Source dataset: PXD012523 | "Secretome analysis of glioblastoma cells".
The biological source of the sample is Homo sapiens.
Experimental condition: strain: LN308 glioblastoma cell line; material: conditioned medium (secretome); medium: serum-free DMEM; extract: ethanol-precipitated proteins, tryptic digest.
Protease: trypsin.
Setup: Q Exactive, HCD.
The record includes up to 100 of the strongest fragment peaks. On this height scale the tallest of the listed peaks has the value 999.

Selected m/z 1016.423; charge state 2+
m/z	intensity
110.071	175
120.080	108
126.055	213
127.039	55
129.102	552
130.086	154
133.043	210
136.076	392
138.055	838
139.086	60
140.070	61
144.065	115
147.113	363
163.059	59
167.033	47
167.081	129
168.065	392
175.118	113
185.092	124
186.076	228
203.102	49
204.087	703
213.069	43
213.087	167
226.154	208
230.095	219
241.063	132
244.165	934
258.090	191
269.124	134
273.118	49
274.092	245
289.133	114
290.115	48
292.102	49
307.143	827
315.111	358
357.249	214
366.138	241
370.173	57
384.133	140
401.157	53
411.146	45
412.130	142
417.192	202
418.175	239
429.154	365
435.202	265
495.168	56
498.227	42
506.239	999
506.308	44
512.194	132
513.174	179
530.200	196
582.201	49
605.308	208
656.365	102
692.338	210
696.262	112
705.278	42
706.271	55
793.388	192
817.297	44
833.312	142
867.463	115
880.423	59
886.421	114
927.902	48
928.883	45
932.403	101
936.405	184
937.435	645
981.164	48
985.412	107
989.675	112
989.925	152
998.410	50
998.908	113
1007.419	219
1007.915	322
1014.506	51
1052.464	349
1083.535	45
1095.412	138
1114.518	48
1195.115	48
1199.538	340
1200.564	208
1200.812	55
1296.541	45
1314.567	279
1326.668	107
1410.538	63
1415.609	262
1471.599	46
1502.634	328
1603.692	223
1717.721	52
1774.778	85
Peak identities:
147.113	y1
307.143	y2
435.202	y3
506.239	y4
605.308	y5
692.338	y6
793.388	y7
880.423	y8
937.435	y9
1052.464	y10
1199.538	y11
1314.567	y12
1415.609	y13
1502.634	y14
1603.692	y15
1717.721	y16
936.405	y18 2+
258.090	b2
315.111	b3
429.154	b4
530.200	b5
833.312	b8
1095.412	b10
129.102	y1-H2O
130.086	y1-NH3
289.133	y2-H2O
290.115	y2-NH3
417.192	y3-H2O
418.175	y3-NH3
1296.541	y12-H2O
927.902	y18-NH3 2+
411.146	b4-H2O
412.130	b4-NH3
512.194	b5-H2O
513.174	b5-NH3
133.043	a1
230.095	a2
401.157	a4
1007.419	prec-H2O 2+
1007.915	prec-NH3 2+
269.124	int(PGN)
273.118	int(GNT)
370.173	int(PGNT)
120.080	imm F
Best candidate: C[Carbamidomethyl]PGNTSTDFDGSTSVAQC[Carbamidomethyl]K, probability 0.99
PTMs: carbamidomethylation on C1 and carbamidomethylation on C18
Share of listed intensity explained: 55%
Cleavages seen: 18 of 18
Protein match: Signal peptide, CUB and EGF-like domain-containing protein 3 (SCUBE3, Q8IX30)
Residues: 782-800
Measured neutral mass: 2030.831 Da